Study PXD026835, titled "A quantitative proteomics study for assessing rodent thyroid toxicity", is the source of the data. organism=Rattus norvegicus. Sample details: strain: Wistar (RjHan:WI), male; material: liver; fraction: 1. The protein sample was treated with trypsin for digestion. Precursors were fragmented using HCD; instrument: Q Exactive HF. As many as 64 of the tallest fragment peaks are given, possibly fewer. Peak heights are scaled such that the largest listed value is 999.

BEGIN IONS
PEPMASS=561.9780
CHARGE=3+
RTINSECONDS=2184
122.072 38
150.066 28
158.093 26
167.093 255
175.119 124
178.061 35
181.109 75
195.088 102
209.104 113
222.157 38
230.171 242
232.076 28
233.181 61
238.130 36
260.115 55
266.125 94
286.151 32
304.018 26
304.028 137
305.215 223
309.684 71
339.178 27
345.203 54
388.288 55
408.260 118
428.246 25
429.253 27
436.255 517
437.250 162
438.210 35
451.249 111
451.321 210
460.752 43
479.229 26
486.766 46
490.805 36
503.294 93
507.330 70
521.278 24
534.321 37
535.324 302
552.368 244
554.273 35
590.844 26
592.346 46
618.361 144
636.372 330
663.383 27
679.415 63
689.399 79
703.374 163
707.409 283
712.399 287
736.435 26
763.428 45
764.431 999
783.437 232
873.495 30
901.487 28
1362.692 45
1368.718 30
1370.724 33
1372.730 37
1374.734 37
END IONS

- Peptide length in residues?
  10 residues.

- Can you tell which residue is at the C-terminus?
  Lysine [K].

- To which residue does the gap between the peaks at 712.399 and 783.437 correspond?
  Taking the difference yields 71.038, in agreement with alanine (A), residue mass 71.037.

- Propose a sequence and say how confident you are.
  [TMTpro]-MVTAGHAC[Carbamidomethyl]TK[TMTpro]
Confidence in the match: high, 99%

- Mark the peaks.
  764.431	b5
436.255	b1
636.372	b3
535.324	b2
712.399	y3
707.409	b4
167.093	internal GH-CO
552.368	y2
783.437	y4
305.215	tag ion
451.321	y1
618.361	b3-H2O
408.260	a1
209.104	internal HA
451.249	b6 2+
195.088	internal GH
266.125	internal AGH
689.399	b4-H2O
181.109	internal HA-CO
507.330	a2
679.415	a4
486.766	b7 2+
460.752	y5 2+
873.495	a6
232.076	internal AC[Carbamidomethyl]
901.487	b6
736.435	a5